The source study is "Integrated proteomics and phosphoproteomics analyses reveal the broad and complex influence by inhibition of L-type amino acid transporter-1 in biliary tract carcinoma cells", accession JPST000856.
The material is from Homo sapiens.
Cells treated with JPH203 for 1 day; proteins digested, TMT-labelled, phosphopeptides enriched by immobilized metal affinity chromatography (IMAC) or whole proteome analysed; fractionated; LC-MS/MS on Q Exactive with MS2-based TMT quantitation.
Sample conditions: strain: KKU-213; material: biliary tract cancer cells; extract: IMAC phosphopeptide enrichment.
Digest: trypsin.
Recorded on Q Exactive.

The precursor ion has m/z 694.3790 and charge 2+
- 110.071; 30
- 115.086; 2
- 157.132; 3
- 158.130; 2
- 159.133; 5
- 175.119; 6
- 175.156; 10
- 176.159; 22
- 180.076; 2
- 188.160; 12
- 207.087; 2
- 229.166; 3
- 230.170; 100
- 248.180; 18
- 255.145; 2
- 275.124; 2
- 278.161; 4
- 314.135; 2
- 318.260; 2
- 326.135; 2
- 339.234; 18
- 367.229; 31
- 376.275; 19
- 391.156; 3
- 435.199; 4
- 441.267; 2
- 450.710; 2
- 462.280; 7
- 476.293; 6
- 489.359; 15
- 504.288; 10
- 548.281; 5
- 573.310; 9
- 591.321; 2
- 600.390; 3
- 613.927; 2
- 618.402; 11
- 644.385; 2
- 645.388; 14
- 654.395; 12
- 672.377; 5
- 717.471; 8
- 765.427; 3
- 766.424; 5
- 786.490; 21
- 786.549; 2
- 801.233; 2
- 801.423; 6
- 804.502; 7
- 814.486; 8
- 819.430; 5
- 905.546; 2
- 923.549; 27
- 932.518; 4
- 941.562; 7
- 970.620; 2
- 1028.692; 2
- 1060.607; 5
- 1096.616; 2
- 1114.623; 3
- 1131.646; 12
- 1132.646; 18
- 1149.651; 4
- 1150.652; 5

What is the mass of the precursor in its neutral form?
Take the m/z, subtract 1.00728, multiply what remains by 2, and you get 1386.743 Da.

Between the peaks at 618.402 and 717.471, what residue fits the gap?
Measured gap 99.069 versus residue mass 99.068: a match to valine (V).

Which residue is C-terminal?
Residue: lysine (K).

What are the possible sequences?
{"[+229.1629]-HHS[+79.9663]VEIK[+229.1629]": "confident"}

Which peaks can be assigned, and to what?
{"110.071": "H immonium", "230.170": "tag ion", "339.234": "a1", "367.229": "b1", "376.275": "y1", "462.280": "y6-98^2", "476.293": "a2", "489.359": "y2", "504.288": "b2", "573.310": "b3-98", "600.390": "y3-18", "618.402": "y3", "645.388": "precursor-98^2", "672.377": "b4-98", "717.471": "y4", "786.490": "y5-98", "801.423": "b5-98", "923.549": "y6-98"}

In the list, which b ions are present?
b1 and b2.

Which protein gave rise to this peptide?
Scaffold attachment factor B2 (SAFB2, Q14151), residues 511 to 517.

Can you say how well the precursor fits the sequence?
The theoretical value, m/z 694.3786, yields a relative error of +0.6 ppm.

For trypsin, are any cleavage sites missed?
None.